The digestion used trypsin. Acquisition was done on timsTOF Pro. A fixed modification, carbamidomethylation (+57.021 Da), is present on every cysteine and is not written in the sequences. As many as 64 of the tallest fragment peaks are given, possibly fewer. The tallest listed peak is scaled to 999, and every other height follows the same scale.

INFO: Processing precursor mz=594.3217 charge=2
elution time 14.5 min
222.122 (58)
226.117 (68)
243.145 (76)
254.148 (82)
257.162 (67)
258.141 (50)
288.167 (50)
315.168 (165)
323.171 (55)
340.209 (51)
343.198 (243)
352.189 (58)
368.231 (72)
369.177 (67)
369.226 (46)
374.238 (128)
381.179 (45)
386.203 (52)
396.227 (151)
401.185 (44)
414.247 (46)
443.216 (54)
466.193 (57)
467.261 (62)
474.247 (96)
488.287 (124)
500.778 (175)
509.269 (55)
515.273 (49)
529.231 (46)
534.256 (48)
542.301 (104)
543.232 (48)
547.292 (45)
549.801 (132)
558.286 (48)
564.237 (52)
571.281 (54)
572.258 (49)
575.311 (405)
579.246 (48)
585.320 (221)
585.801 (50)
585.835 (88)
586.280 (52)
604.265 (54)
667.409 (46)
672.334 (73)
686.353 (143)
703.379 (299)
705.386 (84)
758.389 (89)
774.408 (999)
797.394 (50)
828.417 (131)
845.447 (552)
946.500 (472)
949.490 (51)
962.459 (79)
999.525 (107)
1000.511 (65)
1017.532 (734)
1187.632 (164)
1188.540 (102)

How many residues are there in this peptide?
It contains 12 residues.

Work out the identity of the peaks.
{"257.16": "y2-H2O", "258.14": "y2-NH3", "315.17": "internal ATAA", "343.20": "b4", "352.19": "y6++", "374.24": "y3", "396.23": "b5-H2O", "467.26": "b6-H2O", "488.29": "y4", "509.27": "y10++", "549.80": "y11-H2O++", "558.29": "y5-NH3", "575.31": "y5", "585.32": "parent-H2O++", "585.80": "parent-NH3++", "686.35": "y6-NH3", "703.38": "y6", "774.41": "y7", "797.39": "b9-NH3", "828.42": "y8-NH3", "845.45": "y8", "946.50": "y9", "999.53": "y10-H2O", "1000.51": "y10-NH3", "1017.53": "y10", "1187.63": "parent"}

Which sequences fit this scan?
AVATAAQSNVQK - 99%

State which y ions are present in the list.
y3, y4, y5, y6, y7, y8, y9 and y10.

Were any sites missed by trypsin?
Count: 0.

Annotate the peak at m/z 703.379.
That peak, m/z 703.379, is y6: the last 6 residues (QSNVQK), charge 1+.

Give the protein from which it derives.
Parvulin-like PPIase (CCNA_01971, A0A0H3C975), residues 519 to 530.